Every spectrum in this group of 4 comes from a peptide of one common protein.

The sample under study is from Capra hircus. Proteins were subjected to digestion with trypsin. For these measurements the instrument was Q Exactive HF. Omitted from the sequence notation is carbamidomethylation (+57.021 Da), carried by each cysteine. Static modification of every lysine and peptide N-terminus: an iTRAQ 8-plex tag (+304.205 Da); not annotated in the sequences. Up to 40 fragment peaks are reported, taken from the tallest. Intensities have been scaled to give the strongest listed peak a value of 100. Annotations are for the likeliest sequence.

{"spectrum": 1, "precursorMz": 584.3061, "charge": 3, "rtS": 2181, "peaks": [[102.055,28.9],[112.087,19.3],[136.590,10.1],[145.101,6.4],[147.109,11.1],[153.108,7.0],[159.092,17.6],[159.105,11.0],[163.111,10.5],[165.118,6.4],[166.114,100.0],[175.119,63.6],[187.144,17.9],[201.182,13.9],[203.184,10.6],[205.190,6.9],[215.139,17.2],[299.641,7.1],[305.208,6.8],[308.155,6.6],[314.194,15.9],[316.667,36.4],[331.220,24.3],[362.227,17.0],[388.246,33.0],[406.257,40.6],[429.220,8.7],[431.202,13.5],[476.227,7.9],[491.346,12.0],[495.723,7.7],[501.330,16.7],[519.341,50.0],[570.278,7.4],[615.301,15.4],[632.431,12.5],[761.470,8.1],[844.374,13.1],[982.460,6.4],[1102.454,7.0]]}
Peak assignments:
y1 +R 175.119
y2 +R 331.220
y2^2 166.114
y4^2 +WD 316.667
y7^2 +GGD 431.202
y8^2 +E 495.723
b1 +T 406.257
b2 +L 519.341
b3 +I 632.431
b4 +E 761.470
y2-NH3 314.194
y3-NH3 429.220
y4-NH3 615.301
y4-NH3^2 308.155
y7-NH3 844.374
y9-NH3 1102.454
b2-H2O 501.330
a2 491.346
immonium E 102.055
immonium R-NH3 112.087
immonium W 159.092
Interpretation: TLIEEGGDWDRR 99%

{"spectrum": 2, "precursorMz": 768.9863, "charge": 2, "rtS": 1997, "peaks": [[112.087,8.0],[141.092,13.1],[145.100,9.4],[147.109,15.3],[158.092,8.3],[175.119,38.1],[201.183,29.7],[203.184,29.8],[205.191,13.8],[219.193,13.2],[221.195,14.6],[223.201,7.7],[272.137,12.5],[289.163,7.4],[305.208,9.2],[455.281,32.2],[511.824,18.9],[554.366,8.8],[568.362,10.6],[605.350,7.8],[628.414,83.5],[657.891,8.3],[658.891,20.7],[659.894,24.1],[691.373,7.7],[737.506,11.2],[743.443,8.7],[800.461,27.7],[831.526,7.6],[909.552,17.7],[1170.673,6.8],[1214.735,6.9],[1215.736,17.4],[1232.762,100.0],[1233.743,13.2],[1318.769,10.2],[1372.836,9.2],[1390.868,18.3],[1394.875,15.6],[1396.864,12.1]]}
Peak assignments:
y1 +R 175.119
y2 +N 289.163
y5 +LLL 628.414
y6 +D 743.443
y7 +G 800.461
b1 +K 737.506
b3 +GD 909.552
b4^2 +L 511.824
b5^2 +L 568.362
y1-NH3 158.092
y2-NH3 272.137
immonium R-NH3 112.087
Interpretation: KGDLLLNR 99%

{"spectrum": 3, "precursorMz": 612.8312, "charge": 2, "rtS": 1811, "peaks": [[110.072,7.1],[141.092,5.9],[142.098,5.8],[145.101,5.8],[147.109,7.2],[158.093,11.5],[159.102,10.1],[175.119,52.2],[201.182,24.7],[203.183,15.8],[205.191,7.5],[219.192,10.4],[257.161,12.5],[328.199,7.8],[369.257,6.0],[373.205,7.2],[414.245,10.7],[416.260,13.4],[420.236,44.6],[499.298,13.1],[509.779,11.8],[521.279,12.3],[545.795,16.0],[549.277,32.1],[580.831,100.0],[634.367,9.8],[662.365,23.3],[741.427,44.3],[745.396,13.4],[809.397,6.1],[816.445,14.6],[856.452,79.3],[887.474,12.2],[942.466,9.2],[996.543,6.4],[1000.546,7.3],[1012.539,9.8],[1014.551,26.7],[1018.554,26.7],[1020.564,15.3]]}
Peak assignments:
y1 +R 175.119
y4 +AAV 416.260
b1 +D 420.236
b2 +E 549.277
b3 +L 662.365
b4 +M[Oxidation] 809.397
y1-NH3 158.093
y2-NH3 257.161
y3-NH3 328.199
y5-CH4SO 499.298
y7-CH4SO 741.427
b4-CH4SO 745.396
b6-CH4SO 887.474
a2 521.279
a3 634.367
prec-CH4SO^2 580.831
Interpretation: DELM[Oxidation]AAVR 99%

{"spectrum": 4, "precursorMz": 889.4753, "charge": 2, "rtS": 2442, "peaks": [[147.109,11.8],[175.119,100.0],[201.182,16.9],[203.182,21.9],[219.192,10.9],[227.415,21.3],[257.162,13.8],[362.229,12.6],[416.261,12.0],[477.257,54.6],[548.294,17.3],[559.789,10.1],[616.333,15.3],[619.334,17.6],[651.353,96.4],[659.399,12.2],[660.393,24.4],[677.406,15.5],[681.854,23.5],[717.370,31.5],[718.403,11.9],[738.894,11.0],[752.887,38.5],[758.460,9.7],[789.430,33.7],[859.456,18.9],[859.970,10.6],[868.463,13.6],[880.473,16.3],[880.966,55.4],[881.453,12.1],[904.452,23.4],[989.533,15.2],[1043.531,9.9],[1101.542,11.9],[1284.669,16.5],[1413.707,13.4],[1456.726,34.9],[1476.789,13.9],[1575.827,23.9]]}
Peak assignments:
y1 +R 175.119
y4 +AAV 416.261
y6 +LM 660.393
y7 +E 789.430
y8 +D 904.452
y12^2 651.353
b1 +G 362.229
b2 +D 477.257
b3 +A 548.294
b4 +A 619.334
b5 +V 718.403
b7 +RD 989.533
b8^2 +E 559.789
b9^2 +L 616.333
b10^2 +M 681.854
b11^2 +A 717.370
b12^2 +A 752.887
y2-NH3 257.162
y9-NH3 1043.531
y12-NH3 1284.669
b8-NH3 1101.542
prec-H2O^2 880.473
prec-NH3^2 880.966
Interpretation: GDAAVRDELMAAVR 99%

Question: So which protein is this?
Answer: 26S proteasome non-ATPase regulatory subunit 6 (PSMD6, A0A8C2XSX9).

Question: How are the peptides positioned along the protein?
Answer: GDAAVRDELMAAVR (128-141), DELMAAVR (134-141), TLIEEGGDWDRR (261-272), KGDLLLNR (467-474).

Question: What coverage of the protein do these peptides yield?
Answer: Covered residues: 34/484 (7%).